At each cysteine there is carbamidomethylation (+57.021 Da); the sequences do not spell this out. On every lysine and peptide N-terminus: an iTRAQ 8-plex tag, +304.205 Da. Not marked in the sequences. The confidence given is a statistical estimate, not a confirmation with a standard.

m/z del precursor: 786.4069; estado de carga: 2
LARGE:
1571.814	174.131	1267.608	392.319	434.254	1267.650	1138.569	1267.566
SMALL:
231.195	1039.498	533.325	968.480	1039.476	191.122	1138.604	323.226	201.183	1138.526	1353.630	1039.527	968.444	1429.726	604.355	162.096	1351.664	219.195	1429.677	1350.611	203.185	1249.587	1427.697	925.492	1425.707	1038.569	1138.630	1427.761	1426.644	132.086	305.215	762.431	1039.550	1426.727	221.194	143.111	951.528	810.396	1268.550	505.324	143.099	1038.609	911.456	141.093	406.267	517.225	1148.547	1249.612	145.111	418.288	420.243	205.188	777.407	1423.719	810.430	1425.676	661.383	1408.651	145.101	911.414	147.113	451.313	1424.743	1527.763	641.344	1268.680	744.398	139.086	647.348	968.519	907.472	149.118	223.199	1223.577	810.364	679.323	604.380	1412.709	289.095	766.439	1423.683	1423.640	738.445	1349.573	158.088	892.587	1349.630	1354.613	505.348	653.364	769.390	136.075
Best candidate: EVAGTYLCQAR
Certainty: 0.99
PTMs: only the fixed ones
Formula: C60[13C]7H110N19[15N]O21S
Calculated monoisotopic mass: 1570.8080 Da
Share of listed intensity explained: 36%
Cleavages seen: 7 of 10
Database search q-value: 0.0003
Source protein: Intercellular adhesion molecule 1 (ICAM1, A0ABI7Z913)
Protein positions: 450-460
Residues whose order the peaks leave open: C8-R11
Fragment ions:
m/z 136.075: immonium Y
m/z 305.215: cleaved tag
m/z 434.254: b1+
m/z 505.324: a2+
m/z 517.225: y4-NH3+
m/z 533.325: b2+
m/z 604.355: b3+
m/z 661.383: b4+
m/z 762.431: b5+
m/z 777.407: precursor-H2O++
m/z 810.396: y6+
m/z 907.472: b6-H2O+
m/z 925.492: b6+
m/z 1038.569: b7+
m/z 1039.498: y9+
m/z 1138.569: y10+
m/z 1571.814: precursor+

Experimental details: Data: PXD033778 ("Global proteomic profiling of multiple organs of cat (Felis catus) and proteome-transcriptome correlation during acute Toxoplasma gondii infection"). The sample analysed here came from Felis catus. Experimental condition: time: 7 days post-infection. Proteolysis was carried out with trypsin. What were the spectra measured on? TripleTOF 5600.